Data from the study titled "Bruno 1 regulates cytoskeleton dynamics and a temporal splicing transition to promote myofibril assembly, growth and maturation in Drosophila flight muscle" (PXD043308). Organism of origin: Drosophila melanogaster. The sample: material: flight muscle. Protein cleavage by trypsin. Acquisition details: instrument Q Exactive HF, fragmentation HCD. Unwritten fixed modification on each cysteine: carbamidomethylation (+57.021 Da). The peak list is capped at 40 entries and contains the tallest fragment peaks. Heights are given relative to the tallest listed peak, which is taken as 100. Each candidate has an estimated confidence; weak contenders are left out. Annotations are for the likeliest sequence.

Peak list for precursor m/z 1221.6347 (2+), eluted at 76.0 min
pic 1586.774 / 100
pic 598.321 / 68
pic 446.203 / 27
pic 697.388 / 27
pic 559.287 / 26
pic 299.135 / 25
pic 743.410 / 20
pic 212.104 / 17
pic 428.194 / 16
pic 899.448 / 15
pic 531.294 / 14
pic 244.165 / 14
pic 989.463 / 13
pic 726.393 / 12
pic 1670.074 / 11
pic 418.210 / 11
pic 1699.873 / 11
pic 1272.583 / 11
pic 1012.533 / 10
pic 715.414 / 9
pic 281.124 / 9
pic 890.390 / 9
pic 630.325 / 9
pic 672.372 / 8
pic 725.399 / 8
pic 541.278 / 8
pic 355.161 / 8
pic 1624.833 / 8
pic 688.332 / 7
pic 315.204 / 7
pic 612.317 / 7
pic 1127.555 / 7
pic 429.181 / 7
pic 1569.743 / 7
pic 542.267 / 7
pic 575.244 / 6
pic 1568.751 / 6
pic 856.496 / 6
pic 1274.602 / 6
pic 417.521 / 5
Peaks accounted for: y_2 +PK = 244.165, y_3 +A = 315.204, y_6 +PAD = 598.321, y_7 +V = 697.388, y_9 +SD = 899.448, y_10 +I = 1012.533, y_11 +D = 1127.555, y_15 = 1586.774, y_16 +I = 1699.873, b_7 = 743.410, b_8 +I = 856.496, y_15-H2O = 1568.751, y_15-NH3 = 1569.743, b_7-H2O = 725.399, b_7-NH3 = 726.393, a_7 = 715.414, internal PN = 212.104, internal PNS-H2O = 281.124, internal PNS = 299.135, internal PADA = 355.161, internal PNSF = 446.203, internal PNSFI = 559.287, internal PTNFD = 575.244, internal PTNFDI = 688.332
Putative IDs:
1. LALPNSFIPTNFDISDVPADAPK (90%)
Calculated mass: 2441.2478 Da
Error: +2.9 ppm
Intensity explained: 75%
Bonds covered: 9 of 22
Source protein: Insulin-degrading enzyme (Ide, P22817)
Protein's organism: Drosophila melanogaster
Residues the ladder does not order: L1-F7, P9-F12, S15-D16, P18-D20, P22-K23